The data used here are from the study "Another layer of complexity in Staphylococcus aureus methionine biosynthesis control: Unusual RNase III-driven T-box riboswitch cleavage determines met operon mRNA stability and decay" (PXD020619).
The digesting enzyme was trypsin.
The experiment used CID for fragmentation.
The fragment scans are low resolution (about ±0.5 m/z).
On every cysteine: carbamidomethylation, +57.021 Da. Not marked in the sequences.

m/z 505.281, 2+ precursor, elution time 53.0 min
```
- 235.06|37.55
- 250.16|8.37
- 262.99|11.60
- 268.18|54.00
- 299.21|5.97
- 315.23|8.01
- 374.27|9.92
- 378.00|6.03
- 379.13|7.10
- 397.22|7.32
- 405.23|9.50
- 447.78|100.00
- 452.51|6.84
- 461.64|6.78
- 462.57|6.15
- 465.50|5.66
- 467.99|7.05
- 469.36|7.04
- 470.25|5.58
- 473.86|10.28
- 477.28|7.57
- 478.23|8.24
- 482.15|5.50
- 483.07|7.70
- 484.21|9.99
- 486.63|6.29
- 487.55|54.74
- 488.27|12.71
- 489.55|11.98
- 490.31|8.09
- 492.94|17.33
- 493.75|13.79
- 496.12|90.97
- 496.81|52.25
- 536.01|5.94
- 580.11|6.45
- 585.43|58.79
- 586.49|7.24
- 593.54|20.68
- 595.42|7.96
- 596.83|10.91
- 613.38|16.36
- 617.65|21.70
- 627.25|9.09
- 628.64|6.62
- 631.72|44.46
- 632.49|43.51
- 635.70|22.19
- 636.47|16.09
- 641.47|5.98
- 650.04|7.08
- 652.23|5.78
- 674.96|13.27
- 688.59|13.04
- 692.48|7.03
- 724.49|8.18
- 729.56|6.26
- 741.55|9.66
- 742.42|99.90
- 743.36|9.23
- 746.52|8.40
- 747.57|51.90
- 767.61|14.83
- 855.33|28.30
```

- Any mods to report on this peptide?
  Yes - a heavy SILAC label on K4 and a heavy SILAC label on K8.

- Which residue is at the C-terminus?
  Residue: lysine (K).

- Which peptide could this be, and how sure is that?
  DFDK[Label:13C(6)15N(2)]VEIK[Label:13C(6)15N(2)] (99%)

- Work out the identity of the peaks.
  268.18 y2; 397.22 y3; 632.49 y5; 747.57 y6; 374.27 y6++; 447.78 y7++; 262.99 b2; 378.00 b3; 613.38 b5; 742.42 b6; 855.33 b7; 250.16 y2-H2O; 729.56 y6-H2O; 595.42 b5-H2O; 724.49 b6-H2O; 235.06 a2; 743.36 b6 M+1

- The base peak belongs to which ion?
  That's y7++ at m/z 447.78, in other words the last 7 residues (FDKVEIK), charge 2+.

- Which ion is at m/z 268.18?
  m/z: 268.18 | Ion: y2 | Description: the last 2 residues (IK), charge 1+

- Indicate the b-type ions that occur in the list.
  b2, b3, b5, b6 and b7.